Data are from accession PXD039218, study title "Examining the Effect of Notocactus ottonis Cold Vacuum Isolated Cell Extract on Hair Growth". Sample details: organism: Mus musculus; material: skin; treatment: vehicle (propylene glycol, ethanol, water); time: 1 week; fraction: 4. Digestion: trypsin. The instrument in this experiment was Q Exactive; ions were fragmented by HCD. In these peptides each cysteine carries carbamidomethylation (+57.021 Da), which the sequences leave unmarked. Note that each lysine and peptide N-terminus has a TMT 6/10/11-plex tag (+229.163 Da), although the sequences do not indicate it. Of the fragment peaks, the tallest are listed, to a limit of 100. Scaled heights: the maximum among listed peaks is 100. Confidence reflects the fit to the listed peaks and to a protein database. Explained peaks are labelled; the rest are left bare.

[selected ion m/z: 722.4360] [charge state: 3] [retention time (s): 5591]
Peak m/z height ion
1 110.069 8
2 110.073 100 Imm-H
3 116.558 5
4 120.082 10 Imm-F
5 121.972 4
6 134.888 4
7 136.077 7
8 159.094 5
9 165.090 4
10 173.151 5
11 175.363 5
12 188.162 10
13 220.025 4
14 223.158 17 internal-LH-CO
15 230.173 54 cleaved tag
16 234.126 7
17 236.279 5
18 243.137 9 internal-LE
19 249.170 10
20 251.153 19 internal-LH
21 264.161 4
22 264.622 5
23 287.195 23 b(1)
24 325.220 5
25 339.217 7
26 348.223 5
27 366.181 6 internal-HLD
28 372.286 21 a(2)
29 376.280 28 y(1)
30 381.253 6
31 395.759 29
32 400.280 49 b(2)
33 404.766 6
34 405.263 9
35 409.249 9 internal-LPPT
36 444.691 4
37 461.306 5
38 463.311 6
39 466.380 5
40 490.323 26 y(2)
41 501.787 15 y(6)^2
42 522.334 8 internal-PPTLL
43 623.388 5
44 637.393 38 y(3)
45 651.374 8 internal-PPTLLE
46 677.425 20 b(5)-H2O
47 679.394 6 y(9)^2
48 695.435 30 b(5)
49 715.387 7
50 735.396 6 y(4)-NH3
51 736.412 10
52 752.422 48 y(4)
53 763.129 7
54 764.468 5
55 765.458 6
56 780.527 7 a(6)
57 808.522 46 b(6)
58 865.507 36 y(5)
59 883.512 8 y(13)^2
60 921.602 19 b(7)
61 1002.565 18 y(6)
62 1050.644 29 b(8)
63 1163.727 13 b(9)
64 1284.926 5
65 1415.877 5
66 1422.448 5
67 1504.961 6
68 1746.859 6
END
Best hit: GLPPTLLELHLDFNK, 99%
Chemical formula: C96[13C]8H167N21[15N]2O26
Calculated monoisotopic mass: 2164.2662 Da
Backbone bonds with an ion: 12 of 14
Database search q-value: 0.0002
Protein match: Asporin (Aspn, Q99MQ4)
Position in protein: 231-245
Measured neutral mass: 2164.286 Da
Order not fixed by the main ion series: P3-T5